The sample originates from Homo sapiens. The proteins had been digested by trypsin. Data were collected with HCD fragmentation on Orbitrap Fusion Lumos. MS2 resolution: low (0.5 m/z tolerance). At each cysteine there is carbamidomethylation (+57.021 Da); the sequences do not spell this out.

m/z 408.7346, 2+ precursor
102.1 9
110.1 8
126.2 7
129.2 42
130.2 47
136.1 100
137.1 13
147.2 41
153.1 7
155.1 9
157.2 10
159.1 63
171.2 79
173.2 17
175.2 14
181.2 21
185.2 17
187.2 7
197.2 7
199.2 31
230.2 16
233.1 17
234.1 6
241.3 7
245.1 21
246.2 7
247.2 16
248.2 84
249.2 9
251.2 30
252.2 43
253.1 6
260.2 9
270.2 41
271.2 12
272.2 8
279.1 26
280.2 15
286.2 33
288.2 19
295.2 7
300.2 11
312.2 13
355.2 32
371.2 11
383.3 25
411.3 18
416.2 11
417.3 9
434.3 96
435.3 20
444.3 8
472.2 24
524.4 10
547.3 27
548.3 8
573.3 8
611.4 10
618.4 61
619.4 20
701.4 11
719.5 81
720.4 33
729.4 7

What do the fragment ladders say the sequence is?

The precursor at m/z 408.7346 with charge 2+ has a neutral mass of 815.455 Da.

y series, reading in from the C-terminus, initial value water plus a proton (19.018):
y1 147.2: +128.2 = K/Q
y2 248.2: +101.0 = T
y3 434.3: +186.1 = W
y4 547.3: +113.0 = L/I
y5 618.4: +71.1 = A
y6 719.5: +101.1 = T
Delta mass, final y ion to intact peptide (MH+): 97.0 = P

b ions in order from the N-terminus, measured from a proton (1.007):
b2 199.2: +198.2 = tentatively P + T, or V + V, order unknown
b3 270.2: +71.0 = A
b4 383.3: +113.1 = L/I
MH+ less water exceeds the last b ion by 415.2, corresponding to a gap that this step does not resolve

Record: peptide PTAIWTK, matched; mass 815.454 Da, calculated. Telling L from I or K from Q takes more than these masses.

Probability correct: 0.99
Annotated peaks: [(434.3, "y3"), (248.2, "y2"), (719.5, "y6"), (171.2, "a2"), (159.1, "immonium W"), (618.4, "y5"), (252.2, "b3-H2O"), (129.2, "y1-H2O"), (270.2, "b3"), (147.2, "y1"), (720.4, "y6 isotope"), (199.2, "b2"), (547.3, "y4"), (383.3, "b4"), (181.2, "b2-H2O"), (619.4, "y5 isotope"), (435.3, "y3 isotope"), (230.2, "y2-H2O"), (416.2, "y3-H2O"), (701.4, "y6-H2O"), (548.3, "y4 isotope")]